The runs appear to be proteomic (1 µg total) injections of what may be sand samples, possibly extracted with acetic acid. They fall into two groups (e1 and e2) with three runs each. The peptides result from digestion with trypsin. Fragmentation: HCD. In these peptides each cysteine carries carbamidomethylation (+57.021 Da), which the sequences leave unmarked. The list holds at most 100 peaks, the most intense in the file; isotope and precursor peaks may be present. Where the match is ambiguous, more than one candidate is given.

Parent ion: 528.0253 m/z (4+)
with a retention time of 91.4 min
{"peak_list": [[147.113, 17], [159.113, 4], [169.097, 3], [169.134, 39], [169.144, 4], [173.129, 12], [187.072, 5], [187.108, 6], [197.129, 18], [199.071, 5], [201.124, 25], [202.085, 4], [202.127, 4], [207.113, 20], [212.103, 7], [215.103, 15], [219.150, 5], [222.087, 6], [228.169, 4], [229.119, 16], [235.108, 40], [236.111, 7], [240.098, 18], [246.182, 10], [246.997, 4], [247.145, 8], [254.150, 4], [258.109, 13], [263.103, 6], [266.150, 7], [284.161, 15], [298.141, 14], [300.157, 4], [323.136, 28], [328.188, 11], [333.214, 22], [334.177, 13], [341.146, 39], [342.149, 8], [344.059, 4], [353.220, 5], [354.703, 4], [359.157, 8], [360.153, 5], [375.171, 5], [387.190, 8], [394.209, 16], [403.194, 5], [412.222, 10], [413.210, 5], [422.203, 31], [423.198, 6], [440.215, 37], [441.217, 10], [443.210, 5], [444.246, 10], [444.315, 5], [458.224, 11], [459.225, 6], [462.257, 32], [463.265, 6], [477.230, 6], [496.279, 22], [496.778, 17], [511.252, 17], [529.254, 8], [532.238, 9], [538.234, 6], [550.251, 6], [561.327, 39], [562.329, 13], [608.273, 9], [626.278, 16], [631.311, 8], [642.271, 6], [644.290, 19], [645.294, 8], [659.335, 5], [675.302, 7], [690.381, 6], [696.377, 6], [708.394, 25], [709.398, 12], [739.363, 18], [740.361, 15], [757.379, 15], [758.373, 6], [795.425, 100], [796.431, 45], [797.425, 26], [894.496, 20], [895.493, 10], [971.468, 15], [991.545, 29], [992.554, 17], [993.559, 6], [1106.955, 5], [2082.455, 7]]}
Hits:
#1 EQTVADLVDFPVSFVESVK	99%
Mods: none | Formula: C96H149N21O32 | Calculated monoisotopic mass: 2108.0678 Da | Matched intensity: 78%
Interpreted peaks: 147.11 (y1); 159.11 (int(VS-CO)); 169.10 (int(VS-H2O)); 169.13 (int(PV-CO)); 173.13 (int(TV-CO)); 187.07 (int(AD)); 187.11 (int(VS)); 197.13 (int(PV)); 201.12 (int(TV)); 202.13 (int(TV) 13C); 207.11 (int(SF-CO)); 215.10 (int(VD)); 219.15 (int(FV-CO)); 228.17 (y2-H2O); 229.12 (int(DL)); 235.11 (int(SF)); 236.11 (int(SF) 13C); 240.10 (b2-H2O); 246.18 (y2); 247.15 (int(FV)); 258.11 (b2); 263.10 (int(DF)); 266.15 (int(PVS-H2O)); 284.16 (int(PVS)); 300.16 (int(ADL)); 328.19 (int(DLV)); 333.21 (y3); 334.18 (int(VSF)); 341.15 (b3-H2O); 342.15 (b3-H2O 13C); 354.70 (y6 2+); 359.16 (b3); 360.15 (int(DFP)); 387.19 (int(TVAD)); 440.22 (b4-H2O); 441.22 (b4-H2O 13C); 444.25 (y4-H2O); 458.22 (b4); 459.23 (int(VDFP)); 462.26 (y4); 463.27 (y4 13C); 496.28 (y9 2+); 496.78 (y9 2+ 13C); 511.25 (b5-H2O); 561.33 (y5); 562.33 (y5 13C); 626.28 (b6-H2O); 644.29 (b6); 645.29 (b6 13C); 690.38 (y6-H2O); 708.39 (y6); 709.40 (y6 13C); 739.36 (b7-H2O); 740.36 (b7-H2O 13C); 757.38 (b7); 795.43 (y7); 796.43 (y7 13C); 894.50 (y8); 895.49 (y8 13C); 971.47 (b9); 991.55 (y9); 992.55 (y9 13C); 993.56 (y9 13C2)